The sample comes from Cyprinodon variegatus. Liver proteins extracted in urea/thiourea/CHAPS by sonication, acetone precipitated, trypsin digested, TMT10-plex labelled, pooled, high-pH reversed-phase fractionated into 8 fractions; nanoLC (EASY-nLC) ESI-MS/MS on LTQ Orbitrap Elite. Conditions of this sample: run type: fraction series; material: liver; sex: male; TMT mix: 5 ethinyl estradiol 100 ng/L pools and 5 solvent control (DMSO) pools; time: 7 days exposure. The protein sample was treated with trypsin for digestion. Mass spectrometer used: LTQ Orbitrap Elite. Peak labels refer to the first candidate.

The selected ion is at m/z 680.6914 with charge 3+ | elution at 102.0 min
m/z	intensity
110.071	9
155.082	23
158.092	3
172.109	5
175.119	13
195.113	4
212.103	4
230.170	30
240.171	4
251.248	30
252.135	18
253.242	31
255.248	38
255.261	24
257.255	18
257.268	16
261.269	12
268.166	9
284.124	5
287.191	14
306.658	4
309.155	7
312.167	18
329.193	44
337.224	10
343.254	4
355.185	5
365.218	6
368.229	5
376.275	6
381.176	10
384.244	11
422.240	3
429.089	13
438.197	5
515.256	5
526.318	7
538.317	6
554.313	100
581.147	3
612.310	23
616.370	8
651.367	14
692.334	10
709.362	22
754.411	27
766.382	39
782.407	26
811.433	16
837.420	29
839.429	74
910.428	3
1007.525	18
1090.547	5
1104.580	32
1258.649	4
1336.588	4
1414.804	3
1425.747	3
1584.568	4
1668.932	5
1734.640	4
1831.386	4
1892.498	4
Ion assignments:
int(GP)	155.082
y1-17	158.092
y1	175.119
int(PP)	195.113
intact tag	230.170
int(GPP)	252.135
int(PGL)	268.166
int(PGE)	284.124
b1	287.191
y6^2	306.658
int(GPPG)	309.155
y3-17	312.167
y3	329.193
y7^2	355.185
int(PPGL)	365.218
int(PPGE)	381.176
b2	384.244
int(PGEPG)	438.197
y5	515.256
a4	526.318
b4	554.313
y6	612.310
b5	651.367
y7-17	692.334
y7	709.362
a6	754.411
y8	766.382
b6	782.407
a7	811.433
y9	837.420
b7	839.429
y11	1007.525
b10	1090.547
y12	1104.580
y14	1258.649
Rank 1: (+229.16)-GPP(+15.99)GPMGPPGLAGPPGEPGR
ID confidence: 75%
Alternatives: (+229.16)-GPPGPM(+15.99)GPPGLAGPPGEPGR (25%)
Observed mass: 2039.052 Da